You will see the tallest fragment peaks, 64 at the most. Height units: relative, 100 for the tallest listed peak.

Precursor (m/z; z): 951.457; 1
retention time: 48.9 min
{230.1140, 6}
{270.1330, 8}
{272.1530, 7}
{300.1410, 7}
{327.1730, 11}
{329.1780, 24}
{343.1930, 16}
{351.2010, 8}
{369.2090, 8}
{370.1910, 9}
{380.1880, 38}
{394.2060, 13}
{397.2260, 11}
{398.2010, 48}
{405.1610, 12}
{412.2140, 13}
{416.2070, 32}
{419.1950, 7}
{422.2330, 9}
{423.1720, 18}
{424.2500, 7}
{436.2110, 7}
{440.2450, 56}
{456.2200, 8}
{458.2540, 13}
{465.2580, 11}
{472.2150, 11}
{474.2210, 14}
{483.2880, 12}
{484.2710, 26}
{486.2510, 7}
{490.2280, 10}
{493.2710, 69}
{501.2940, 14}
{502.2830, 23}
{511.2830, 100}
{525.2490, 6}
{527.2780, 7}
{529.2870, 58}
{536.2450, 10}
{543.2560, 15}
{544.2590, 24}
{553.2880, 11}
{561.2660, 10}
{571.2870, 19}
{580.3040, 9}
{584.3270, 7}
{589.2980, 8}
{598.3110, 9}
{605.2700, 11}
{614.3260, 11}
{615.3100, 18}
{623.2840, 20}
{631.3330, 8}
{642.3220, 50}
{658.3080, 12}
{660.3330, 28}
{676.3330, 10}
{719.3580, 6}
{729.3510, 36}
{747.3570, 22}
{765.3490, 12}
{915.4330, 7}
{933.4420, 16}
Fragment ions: 423.17 y(3) | 536.25 y(4) | 623.28 y(5) | 765.35 y(7) | 329.18 b(4) | 416.21 b(5) | 529.29 b(6) | 660.33 b(7) | 747.36 b(8) | 605.27 y(5)-H2O | 398.20 b(5)-H2O | 511.28 b(6)-H2O | 642.32 b(7)-H2O | 729.35 b(8)-H2O | 501.29 a(6) | 719.36 a(8) | 933.44 p-H2O | 230.11 internal AAS | 272.15 internal ASL | 343.19 internal AASL | 419.20 internal SLMS
Top candidate: SVAASLMSW [99%]
Mods: none
Molecular formula: C42H66N10O13S
Monoisotopic mass: 950.4532 Da
Protein: Interferon alpha-inducible protein 6 (IFI6, P09912)
Location: 70-78
Order taken from the database: S1-V2

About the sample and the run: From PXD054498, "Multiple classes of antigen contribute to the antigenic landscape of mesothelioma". Species: Homo sapiens. The sample: material: pleural effusion cells; clinical group: epithelioid malignant pleural mesothelioma; extract: HLA class I peptides (W6/32 immunoprecipitation). No digest: the peptides were measured without adding a protease. The instrument was Bruker Daltonics timsTOF series.